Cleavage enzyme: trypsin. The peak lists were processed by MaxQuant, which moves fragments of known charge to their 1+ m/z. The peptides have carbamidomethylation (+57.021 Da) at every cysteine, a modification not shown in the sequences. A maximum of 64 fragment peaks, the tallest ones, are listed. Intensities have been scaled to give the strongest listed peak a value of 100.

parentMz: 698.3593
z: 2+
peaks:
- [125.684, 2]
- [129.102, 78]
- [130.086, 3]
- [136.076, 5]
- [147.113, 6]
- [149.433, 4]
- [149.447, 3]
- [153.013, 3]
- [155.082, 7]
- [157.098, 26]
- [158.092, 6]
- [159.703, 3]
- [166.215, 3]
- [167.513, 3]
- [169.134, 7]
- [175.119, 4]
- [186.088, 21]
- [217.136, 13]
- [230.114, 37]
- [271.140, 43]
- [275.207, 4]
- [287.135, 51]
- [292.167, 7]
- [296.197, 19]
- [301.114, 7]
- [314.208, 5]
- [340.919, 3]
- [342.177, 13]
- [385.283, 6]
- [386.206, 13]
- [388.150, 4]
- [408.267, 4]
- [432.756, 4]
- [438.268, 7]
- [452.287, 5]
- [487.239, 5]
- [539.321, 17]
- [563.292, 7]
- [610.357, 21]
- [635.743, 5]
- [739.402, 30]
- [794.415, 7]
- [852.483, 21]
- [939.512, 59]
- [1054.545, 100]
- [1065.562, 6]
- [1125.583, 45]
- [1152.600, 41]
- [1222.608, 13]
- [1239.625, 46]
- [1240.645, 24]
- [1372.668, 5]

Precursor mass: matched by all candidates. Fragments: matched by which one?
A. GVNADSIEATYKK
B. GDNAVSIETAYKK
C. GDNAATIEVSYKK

Choose A, GVNADSIEATYKK.

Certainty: 99%
Peaks accounted for: 147.113 -> y1 | 275.207 -> y2 | 438.268 -> y3 | 539.321 -> y4 | 610.357 -> y5 | 739.402 -> y6 | 852.483 -> y7 | 939.512 -> y8 | 1054.545 -> y9 | 1125.583 -> y10 | 563.292 -> y10^2 | 1239.625 -> y11 | 157.098 -> b2 | 271.140 -> b3 | 342.177 -> b4 | 130.086 -> y1-NH3 | 1222.608 -> y11-NH3 | 129.102 -> a2 | 158.092 -> internal NA-CO | 186.088 -> internal NA | 292.167 -> internal YK | 301.114 -> internal NAD | 136.076 -> imm. Y